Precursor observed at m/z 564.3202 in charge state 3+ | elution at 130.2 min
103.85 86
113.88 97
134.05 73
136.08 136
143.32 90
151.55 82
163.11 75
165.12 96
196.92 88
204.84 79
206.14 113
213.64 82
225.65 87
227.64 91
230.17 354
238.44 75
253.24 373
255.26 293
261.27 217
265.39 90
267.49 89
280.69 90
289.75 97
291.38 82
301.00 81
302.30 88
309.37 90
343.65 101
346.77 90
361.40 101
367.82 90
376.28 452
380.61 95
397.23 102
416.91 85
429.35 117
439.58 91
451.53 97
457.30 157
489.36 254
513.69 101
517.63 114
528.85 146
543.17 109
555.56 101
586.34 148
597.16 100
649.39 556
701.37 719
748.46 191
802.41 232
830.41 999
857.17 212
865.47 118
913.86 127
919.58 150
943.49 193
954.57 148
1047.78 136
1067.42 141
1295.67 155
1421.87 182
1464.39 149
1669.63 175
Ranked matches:
- [TMT6plex]-VQEDEIVC[Carbamidomethyl]LK[TMT6plex], 0.99
Elemental formula: C68[13C]8H129N15[15N]2O23S; Mass error: +0.6 ppm; Explained intensity: 40%; Backbone bonds with an ion: 8 of 9; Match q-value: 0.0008; Protein match: Echinoderm microtubule-associated protein-like 1/2 (MGAL_10B062815, A0A8B6GX62); Protein positions: 61-70; Protein's organism: Mytilus galloprovincialis
What each peak is: y_1 +K[TMT6plex] (376.28), y_2 +L (489.36), y_3 +C[Carbamidomethyl] (649.39), y_4 +V (748.46), b_2 +[TMT6plex]-VQ (457.30), b_3 +E (586.34), b_4 +D (701.37), b_5 +E (830.41), b_6 +I (943.49), a_5 (802.41), whole tag (230.17)

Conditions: Derived from Mytilus galloprovincialis. Sample details: run type: fraction series; material: gills; mixed conditions: control, solvent control (acetone) and TDCPP 10 µg/L at 7 and 28 days; extract: high pH reversed-phase peptide fraction; fraction: fraction 3. Enzyme used for proteolysis: trypsin. The experiment used LTQ Orbitrap Elite as its mass spectrometer.